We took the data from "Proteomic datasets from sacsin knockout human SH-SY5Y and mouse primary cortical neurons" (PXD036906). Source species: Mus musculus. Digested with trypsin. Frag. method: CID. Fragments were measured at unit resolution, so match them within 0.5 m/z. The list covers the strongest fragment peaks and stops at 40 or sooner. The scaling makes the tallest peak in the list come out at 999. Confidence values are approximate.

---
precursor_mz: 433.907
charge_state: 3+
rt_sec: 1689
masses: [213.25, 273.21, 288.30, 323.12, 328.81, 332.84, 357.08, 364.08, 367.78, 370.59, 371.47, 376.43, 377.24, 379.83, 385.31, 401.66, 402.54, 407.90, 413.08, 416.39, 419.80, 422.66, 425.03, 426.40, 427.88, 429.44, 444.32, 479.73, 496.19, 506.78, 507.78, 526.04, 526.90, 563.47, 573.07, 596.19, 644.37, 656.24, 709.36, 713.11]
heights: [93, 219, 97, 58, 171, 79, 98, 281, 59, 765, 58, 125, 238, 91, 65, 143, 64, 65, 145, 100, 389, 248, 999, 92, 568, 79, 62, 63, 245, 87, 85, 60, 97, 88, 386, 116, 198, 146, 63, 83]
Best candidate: [+229.1629]-LTEAC[+57.0215]AHLR
Assignment confidence: 0.99
Alternatives: n/a
Mods: a TMT 6/10/11-plex tag on the N-terminus and carbamidomethylation on C5; Intensity explained: 53%; Backbone bonds with an ion: 7 of 8; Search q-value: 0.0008; Protein match: Chronophin (Pdxp, P60487); Location: 155-163; Taxon: Mus musculus; Residues the ladder does not order: L1-T2
Assignments:
288.30 y2
425.03 y3
213.25 y3(2+)
496.19 y4
656.24 y5
328.81 y5(2+)
364.08 y6(2+)
444.32 b2
573.07 b3
644.37 b4
506.78 b7(2+)
563.47 b8(2+)
419.80 y7-H2O(2+)
427.88 prec-H2O(3+)